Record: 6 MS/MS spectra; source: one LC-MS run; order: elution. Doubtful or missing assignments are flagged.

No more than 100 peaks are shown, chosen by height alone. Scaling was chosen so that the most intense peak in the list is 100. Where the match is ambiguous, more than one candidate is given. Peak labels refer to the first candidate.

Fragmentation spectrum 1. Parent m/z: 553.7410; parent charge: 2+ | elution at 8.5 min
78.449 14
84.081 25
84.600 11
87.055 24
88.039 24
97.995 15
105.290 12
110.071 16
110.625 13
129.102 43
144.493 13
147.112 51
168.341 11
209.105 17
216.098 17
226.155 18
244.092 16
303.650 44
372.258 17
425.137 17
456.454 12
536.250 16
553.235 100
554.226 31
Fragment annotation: none made
Sequence: no reliable match
Precursor neutral mass: 1105.467 Da

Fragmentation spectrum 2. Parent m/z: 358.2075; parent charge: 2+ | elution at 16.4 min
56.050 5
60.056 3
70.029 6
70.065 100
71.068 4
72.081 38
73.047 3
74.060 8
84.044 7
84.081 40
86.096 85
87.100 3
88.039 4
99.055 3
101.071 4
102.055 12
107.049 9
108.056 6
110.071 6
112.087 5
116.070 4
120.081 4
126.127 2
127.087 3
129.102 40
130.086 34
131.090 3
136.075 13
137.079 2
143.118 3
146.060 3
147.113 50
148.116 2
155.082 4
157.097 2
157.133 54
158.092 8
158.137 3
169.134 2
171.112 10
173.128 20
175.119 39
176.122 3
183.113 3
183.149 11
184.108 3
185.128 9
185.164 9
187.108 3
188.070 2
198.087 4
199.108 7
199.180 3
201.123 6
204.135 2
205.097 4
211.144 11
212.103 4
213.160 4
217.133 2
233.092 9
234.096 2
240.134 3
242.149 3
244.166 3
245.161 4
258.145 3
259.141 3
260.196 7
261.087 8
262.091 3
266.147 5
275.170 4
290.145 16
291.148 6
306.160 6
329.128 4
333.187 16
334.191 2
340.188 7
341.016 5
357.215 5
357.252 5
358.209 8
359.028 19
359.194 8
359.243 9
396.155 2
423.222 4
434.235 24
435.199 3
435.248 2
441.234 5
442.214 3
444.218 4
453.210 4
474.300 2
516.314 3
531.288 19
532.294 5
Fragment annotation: 175.119 y1 +R; 333.187 y3 +TG; 434.235 y4 +T; 531.288 y5 +P; 266.147 y5++; 185.128 b2 +AI; 158.092 y1-NH3; 157.133 a2; 358.209 precursor++; 70.065 immonium P; 74.060 immonium T; 86.096 immonium L/I; 112.087 immonium R-NH3; 71.068 immonium P 13C; 87.100 immonium L/I 13C; 158.137 a2 13C; 176.122 y1 13C; 334.191 y3 13C; 532.294 y5 13C
Sequence: AIPTTGR
Certainty: medium, 65%
Precursor neutral mass: 714.400 Da

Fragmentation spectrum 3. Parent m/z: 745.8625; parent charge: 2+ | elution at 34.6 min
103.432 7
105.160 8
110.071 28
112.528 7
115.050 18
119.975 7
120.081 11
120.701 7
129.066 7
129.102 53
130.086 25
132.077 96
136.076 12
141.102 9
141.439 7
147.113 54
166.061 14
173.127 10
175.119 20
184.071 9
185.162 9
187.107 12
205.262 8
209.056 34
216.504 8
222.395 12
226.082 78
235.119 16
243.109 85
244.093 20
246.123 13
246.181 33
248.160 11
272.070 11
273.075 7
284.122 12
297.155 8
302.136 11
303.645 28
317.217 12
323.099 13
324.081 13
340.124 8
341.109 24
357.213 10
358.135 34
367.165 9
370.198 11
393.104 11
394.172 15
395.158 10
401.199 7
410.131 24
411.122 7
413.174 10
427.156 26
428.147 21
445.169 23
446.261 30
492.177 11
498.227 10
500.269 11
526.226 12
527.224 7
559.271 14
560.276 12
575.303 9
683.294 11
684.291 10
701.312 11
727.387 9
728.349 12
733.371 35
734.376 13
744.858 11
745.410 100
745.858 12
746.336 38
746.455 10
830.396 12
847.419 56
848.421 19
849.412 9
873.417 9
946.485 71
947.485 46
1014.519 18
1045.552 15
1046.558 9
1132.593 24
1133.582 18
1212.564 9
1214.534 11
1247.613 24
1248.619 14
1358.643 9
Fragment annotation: 147.113 y1 +K; 246.181 y2 +V; 446.261 y4 +AE; 575.303 y5 +E; 733.371 y7 +GT; 847.419 y8 +N; 946.485 y9 +V; 1045.552 y10 +V; 1132.593 y11 +S; 1247.613 y12 +D; 243.109 b2 +NQ; 358.135 b3 +D; 445.169 b4 +S; 129.102 y1-H2O; 130.086 y1-NH3; 357.213 y3-H2O; 830.396 y8-NH3; 1358.643 y13-NH3; 226.082 b2-NH3; 340.124 b3-H2O; 341.109 b3-NH3; 427.156 b4-H2O; 526.226 b5-H2O; 187.107 int. SV; 244.093 int. QD; 284.122 int. DSV-H2O; 302.136 int. DSV; 527.224 b5-H2O 13C; 734.376 y7 13C; 848.421 y8 13C; 947.485 y9 13C; 1046.558 y10 13C; 1248.619 y12 13C
Sequence: NQDSVVNGTEAEVK via the M+1 peak
Certainty: fairly high, 90%
Molecular formula: C60H100N18O26 | Theoretical neutral mass: 1488.7056 Da | Precursor neutral mass: 1489.710 Da (M+1 peak) | Order not fixed by the main ion series: N1-Q2, G8-T9, A11-E12

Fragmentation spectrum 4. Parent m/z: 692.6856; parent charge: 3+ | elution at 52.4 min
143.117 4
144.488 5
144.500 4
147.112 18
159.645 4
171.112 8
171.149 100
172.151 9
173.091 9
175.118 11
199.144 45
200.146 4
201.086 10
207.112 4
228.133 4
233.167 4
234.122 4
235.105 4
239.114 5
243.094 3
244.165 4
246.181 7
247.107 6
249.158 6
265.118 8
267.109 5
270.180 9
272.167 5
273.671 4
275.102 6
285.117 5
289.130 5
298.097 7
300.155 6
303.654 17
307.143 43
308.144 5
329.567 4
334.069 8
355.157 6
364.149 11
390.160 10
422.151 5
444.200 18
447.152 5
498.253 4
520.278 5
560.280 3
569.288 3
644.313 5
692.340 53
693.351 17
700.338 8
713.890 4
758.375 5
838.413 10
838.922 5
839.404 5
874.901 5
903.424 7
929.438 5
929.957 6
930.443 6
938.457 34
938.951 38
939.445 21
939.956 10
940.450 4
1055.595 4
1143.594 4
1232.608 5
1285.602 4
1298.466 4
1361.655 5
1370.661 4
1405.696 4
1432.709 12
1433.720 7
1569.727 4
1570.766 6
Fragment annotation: none made
Sequence: unassigned
Precursor neutral mass: 2075.035 Da

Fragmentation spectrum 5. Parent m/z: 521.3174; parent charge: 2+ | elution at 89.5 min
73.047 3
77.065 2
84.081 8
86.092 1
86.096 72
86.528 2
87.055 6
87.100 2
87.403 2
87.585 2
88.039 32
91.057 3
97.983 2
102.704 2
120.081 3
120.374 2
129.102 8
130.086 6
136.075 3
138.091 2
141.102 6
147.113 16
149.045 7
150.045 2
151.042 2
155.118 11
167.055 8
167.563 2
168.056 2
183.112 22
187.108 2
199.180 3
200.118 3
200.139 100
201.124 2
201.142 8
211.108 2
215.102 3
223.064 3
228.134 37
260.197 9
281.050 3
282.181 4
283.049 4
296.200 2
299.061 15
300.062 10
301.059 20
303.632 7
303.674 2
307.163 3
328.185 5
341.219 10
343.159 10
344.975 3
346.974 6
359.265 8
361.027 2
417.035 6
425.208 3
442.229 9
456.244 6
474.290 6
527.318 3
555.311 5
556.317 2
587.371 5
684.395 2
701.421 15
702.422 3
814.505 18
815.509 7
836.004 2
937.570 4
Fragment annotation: 147.113 y1 +K; 260.197 y2 +I; 359.265 y3 +V; 474.290 y4 +D; 587.371 y5 +L; 701.421 y6 +N; 814.505 y7 +L; 228.134 b2 +NL; 341.219 b3 +L; 129.102 y1-H2O; 130.086 y1-NH3; 684.395 y6-NH3; 211.108 b2-NH3; 87.055 a1; 200.139 a2; 187.108 int. DV-CO; 215.102 int. DV; 328.185 int. LDV; 343.159 int. NLD; 442.229 int. NLDV; 456.244 int. LNLD; 84.081 immonium K-NH3; 86.096 immonium L/I; 88.039 immonium D; 87.100 immonium L/I 13C; 201.142 a2 13C; 702.422 y6 13C; 815.509 y7 13C
Sequence: NLLNLDVIK
Certainty: high, 98%
Molecular formula: C47H84N12O14 | Theoretical neutral mass: 1040.6230 Da | Error: -2.6 ppm | Taxon: Homo sapiens | Precursor neutral mass: 1040.620 Da | Order not fixed by the main ion series: N1-L2

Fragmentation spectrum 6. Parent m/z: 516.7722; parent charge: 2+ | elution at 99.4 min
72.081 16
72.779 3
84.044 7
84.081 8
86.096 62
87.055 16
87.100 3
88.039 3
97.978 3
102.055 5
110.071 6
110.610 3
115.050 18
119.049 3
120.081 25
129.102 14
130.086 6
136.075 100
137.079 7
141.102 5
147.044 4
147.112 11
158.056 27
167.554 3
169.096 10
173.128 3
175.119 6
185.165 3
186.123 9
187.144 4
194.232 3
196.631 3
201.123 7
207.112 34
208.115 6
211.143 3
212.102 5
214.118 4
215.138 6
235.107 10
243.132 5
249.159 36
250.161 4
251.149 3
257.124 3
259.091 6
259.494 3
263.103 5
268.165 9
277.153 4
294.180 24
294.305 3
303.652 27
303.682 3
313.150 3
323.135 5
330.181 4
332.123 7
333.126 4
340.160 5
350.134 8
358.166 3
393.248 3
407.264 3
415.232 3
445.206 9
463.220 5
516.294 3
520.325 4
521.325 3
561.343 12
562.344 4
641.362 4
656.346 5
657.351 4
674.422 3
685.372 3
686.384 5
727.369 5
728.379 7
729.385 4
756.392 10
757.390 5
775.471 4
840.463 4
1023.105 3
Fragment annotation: 147.112 y1 +K; 294.180 y2 +F; 407.264 y3 +L; 641.362 y5 +FS; 756.392 y6 +D; 277.153 b2 +YL; 129.102 y1-H2O; 130.086 y1-NH3; 249.159 a2; 332.123 int. DFS-H2O; 350.134 int. DFS; 463.220 int. LDFS; 84.081 immonium K-NH3; 86.096 immonium L/I; 88.039 immonium D; 120.081 immonium F; 136.075 immonium Y; 87.100 immonium L/I 13C; 137.079 immonium Y 13C; 250.161 a2 13C; 333.126 int. DFS-H2O 13C; 757.390 y6 13C
Sequence: YLDFSLFK
Certainty: medium, 70%
Precursor neutral mass: 1031.530 Da

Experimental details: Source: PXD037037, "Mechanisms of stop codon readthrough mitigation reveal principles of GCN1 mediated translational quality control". Species in the dataset: Caenorhabditis elegans and Homo sapiens. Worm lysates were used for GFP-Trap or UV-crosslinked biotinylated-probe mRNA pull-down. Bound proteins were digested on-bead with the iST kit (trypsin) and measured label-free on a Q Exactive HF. Digestion was done with trypsin. Tandem mass spectra were obtained on Q Exactive HF by means of HCD fragmentation.